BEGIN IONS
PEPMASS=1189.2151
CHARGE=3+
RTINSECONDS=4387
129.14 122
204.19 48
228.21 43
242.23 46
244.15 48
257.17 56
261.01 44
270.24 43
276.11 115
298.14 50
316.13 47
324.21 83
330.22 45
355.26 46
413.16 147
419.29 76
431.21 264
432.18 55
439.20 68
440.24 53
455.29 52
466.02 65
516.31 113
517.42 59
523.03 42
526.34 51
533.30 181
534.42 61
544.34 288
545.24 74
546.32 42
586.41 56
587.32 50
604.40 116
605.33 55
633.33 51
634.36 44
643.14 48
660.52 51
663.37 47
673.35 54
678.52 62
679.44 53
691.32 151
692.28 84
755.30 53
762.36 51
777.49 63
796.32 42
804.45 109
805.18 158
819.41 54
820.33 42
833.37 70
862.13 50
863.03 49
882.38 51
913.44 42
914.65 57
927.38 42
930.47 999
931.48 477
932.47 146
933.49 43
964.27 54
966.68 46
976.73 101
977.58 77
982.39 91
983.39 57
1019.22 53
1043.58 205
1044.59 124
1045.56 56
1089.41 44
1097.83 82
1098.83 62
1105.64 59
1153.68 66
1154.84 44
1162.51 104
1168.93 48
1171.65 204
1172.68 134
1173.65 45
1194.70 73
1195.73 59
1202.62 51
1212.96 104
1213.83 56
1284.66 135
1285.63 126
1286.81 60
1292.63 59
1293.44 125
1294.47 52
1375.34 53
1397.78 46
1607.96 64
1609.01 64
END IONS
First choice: C[+39.9949]ATDLM[+15.9949]QYC[+57.0215]TENQTQDPLIIKIPANDNPFR
Certainty: 0.70
Lower-ranked matches: none of these - 0.30
Annotated peaks:
| m/z | ion |
|---|---|
| 419.29 | y3 |
| 533.30 | y4 |
| 762.36 | y6 |
| 833.37 | y7 |
| 930.47 | y8 |
| 1043.58 | y9 |
| 1171.65 | y10 |
| 1284.66 | y11 |
| 1397.78 | y12 |
| 1607.96 | y14 |
| 804.45 | y14++ |
| 976.73 | y17++ |
| 1097.83 | y19++ |
| 1162.51 | y20++ |
| 1212.96 | y21++ |
| 1292.63 | y22++ |
| 316.13 | b3 |
| 431.21 | b4 |
| 544.34 | b5 |
| 691.32 | b6 |
| 819.41 | b7 |
| 982.39 | b8 |
| 516.31 | y4-NH3 |
| 298.14 | b3-H2O |
| 413.16 | b4-H2O |
| 673.35 | b6-H2O |
| 432.18 | b4 13C |
| 534.42 | y4 13C |
| 545.24 | b5 13C |
| 692.28 | b6 13C |
| 931.48 | y8 13C |
| 983.39 | b8 13C |
| 1044.59 | y9 13C |
| 1172.68 | y10 13C |
| 1285.63 | y11 13C |
| 1609.01 | y14 13C |

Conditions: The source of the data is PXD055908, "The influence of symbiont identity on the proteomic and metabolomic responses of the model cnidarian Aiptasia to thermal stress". Source organism: Exaiptasia diaphana. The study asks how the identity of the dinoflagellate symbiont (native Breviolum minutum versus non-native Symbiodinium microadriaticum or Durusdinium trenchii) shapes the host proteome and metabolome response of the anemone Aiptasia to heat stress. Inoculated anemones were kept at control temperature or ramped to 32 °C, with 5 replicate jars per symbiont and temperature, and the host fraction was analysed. Experimental condition: material: host tissue fraction (symbionts removed). Proteolytic enzyme: trypsin. The instrument in this experiment was Orbitrap Fusion Lumos; ions were fragmented by HCD. The fragment scans are low resolution (about ±0.5 m/z).